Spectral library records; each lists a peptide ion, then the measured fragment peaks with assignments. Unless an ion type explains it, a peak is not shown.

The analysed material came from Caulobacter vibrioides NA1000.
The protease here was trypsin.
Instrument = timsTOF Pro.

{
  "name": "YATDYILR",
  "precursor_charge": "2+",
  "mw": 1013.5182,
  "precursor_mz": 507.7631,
  "peaks": {"207.112": [3, "a2"], "390.235": [4, "int. YIL"], "401.285": [6, "y3"], "417.229": [5, "y7-H2O^2+"], "417.727": [6, "y7-NH3^2+"], "498.760": [4, "precursor-H2O^2+"], "564.348": [49, "y4"], "614.241": [3, "b5"], "679.377": [29, "y5"], "762.412": [6, "y6-H2O"], "780.423": [100, "y6"], "833.439": [5, "y7-H2O"], "851.462": [83, "y7"]}
}
Confidence: 99%

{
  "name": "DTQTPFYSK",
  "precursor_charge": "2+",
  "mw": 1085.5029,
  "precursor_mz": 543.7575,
  "peaks": {"234.143": [9, "y2"], "345.137": [10, "b3"], "477.237": [14, "y8-H2O^2+"], "534.755": [29, "precursor-H2O^2+"], "535.246": [8, "precursor-NH3^2+"], "641.326": [100, "y5"], "742.373": [88, "y6"], "853.412": [39, "y7-NH3"], "870.437": [21, "y7"]}
}
Confidence: 95%

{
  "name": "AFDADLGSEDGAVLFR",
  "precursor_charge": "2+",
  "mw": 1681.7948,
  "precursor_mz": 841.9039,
  "peaks": {"322.186": [9, "y2"], "334.136": [27, "b3"], "387.163": [6, "b4-H2O"], "405.178": [5, "b4"], "516.761": [5, "y10-H2O^2+"], "520.199": [37, "b5"], "534.336": [19, "y4"], "633.288": [61, "b6"], "662.397": [38, "y6"], "675.350": [6, "y13^2+"], "690.308": [6, "b7"], "777.427": [24, "y7"], "906.476": [21, "y8"], "993.495": [37, "y9"], "1050.516": [100, "y10"], "1163.618": [10, "y11"], "1278.637": [8, "y12"], "1682.796": [76, "precursor"]}
}
Confidence: 99%